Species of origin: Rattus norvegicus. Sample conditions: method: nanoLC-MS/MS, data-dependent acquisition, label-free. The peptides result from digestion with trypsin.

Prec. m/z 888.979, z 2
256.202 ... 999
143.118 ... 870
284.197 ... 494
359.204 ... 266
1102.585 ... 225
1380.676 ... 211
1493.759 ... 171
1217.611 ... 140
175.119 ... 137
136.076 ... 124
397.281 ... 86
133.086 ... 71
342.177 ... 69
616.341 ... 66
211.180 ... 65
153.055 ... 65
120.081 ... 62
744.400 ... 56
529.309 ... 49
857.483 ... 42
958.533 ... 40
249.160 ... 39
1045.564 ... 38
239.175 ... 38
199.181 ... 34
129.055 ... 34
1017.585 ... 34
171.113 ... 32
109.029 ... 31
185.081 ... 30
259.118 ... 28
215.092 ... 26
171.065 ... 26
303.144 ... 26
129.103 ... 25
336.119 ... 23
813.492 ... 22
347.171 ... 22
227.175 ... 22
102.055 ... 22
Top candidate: [Carbamidomethyl]-LLIYDGSTLQSGIPSR (85%)
Mods: carbamidomethylation on the N-terminus; Monoisotopic mass: 1775.9418 Da; Bonds covered: 13 of 15; Precursor neutral mass: 1775.943 Da; Residues whose order the peaks leave open: G12-I13, P14-S15
Marked peaks:
imm(Y)	136.076
a1	143.118
b1	171.113
y1	175.119
internal LI-CO	199.181
internal LI	227.175
a2	256.202
b2	284.197
internal YDG	336.119
y3-NH3	342.177
y3	359.204
b3	397.281
y5	529.309
y6	616.341
y7	744.400
y8	857.483
y9	958.533
y10	1045.564
y11	1102.585
y12	1217.611
y13	1380.676
y14	1493.759